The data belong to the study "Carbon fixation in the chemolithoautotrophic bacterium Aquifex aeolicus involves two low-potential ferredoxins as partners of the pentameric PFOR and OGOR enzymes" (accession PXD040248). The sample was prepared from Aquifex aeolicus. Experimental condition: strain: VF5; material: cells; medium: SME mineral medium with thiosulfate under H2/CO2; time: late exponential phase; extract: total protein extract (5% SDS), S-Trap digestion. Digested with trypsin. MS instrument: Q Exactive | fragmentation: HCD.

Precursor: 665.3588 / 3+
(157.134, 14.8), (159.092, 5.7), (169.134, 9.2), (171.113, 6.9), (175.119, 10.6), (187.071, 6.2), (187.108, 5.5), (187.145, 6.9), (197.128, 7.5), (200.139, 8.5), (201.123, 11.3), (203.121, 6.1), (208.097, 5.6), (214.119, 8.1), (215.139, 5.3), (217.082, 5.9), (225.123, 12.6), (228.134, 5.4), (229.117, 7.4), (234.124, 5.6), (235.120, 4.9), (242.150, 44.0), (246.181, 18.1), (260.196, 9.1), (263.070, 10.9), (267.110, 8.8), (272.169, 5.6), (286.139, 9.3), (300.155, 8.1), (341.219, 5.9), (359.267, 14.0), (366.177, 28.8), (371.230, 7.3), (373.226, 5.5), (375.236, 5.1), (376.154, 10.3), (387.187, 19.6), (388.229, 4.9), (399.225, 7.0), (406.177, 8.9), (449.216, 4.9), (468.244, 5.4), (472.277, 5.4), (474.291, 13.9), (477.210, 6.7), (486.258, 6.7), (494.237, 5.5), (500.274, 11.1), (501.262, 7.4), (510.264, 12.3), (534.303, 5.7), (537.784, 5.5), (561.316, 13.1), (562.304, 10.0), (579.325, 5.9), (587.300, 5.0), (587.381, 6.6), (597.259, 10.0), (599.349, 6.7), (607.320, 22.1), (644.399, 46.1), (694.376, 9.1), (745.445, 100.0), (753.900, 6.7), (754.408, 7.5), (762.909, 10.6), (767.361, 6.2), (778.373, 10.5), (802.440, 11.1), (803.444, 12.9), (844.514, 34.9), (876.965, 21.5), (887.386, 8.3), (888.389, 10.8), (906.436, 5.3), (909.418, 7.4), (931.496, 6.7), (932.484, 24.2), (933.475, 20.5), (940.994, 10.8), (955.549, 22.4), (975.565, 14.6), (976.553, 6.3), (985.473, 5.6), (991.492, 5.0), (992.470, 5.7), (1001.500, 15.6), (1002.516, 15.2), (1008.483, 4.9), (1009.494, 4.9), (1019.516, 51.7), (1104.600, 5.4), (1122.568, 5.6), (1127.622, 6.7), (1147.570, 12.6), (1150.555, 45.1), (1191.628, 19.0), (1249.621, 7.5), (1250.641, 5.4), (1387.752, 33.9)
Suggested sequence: IQVEHPVSEMVTGIDIVK, probability 0.99
Modified residues: none
Precursor error: -0.4 ppm
Matched intensity: 66%
Protein: Pyruvate carboxylase n-terminal domain (pycB, O67483)
Taxon: Aquifex aeolicus
Precursor neutral mass: 1993.055 Da
Residues whose order the peaks leave open: P6-V7, V17-K18
Fragment matches: 745.445 y(7), 1019.516 b(9), 644.399 y(6), 1150.555 b(10), 242.150 b(2), 844.514 y(8), 1387.752 y(13), 366.177 int VEH, 932.484 y(17)-NH3(2+), 607.320 b(5), 876.965 y(16)(2+), 387.187 int TGID, 1191.628 y(11), 246.181 y(2), 1001.500 b(9)-H2O, 975.565 y(9), 359.267 y(3), 474.291 y(4), 803.444 b(7), 225.123 b(2)-NH3, 510.264 b(9)(2+), 201.123 int VT, 940.994 y(17)(2+), 762.909 y(14)(2+), 286.139 int GID, 169.134 int PV-CO, 694.376 y(13)(2+), 267.110 int EH, 200.139 int QV-CO, 754.408 y(14)-H2O(2+)+i, 1249.621 b(11), 197.128 int PV, 229.117 int VE, 501.262 b(9)-H2O(2+), 371.230 int VTGI, 399.225 int GIDI, 171.113 int GI, 753.900 y(14)-H2O(2+), 587.381 y(5), 579.325 a(5), 217.082 int SE, 341.219 b(3), 1122.568 a(10), 187.108 int VS, 494.237 int QVEH, 373.226 y(7)(2+), 228.134 int QV, 1104.600 y(10), 235.120 int HP